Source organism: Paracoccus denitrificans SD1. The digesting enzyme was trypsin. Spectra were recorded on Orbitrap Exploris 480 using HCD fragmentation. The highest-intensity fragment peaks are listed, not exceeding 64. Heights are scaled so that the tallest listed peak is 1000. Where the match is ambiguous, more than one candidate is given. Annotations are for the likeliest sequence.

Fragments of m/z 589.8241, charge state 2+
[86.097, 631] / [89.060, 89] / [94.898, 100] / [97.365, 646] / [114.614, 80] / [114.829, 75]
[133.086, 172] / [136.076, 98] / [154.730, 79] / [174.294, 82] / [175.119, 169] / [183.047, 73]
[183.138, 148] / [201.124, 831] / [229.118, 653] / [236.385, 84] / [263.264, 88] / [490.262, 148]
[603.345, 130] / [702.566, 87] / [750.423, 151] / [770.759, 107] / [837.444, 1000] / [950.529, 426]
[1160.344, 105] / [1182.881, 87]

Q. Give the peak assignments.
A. 175.12 y1 +R, 490.26 y4 +LSD, 603.35 y5 +L, 837.44 y7 +SF, 950.53 y8 +L, 229.12 b2 +DL, 201.12 a2, 86.10 immonium L/I

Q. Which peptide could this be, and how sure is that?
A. DLLSFLLSDR
Probability correct: 0.99
Competing matches: none

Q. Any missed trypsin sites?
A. Missed sites: 0.

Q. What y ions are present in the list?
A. y1, y4, y5, y7 and y8.

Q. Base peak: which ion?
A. The m/z 837.444 peak is y7, meaning the last 7 residues (SFLLSDR), charge 1+.

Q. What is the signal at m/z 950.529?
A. At m/z 950.529: y8, corresponding to the last 8 residues (LSFLLSDR), charge 1+.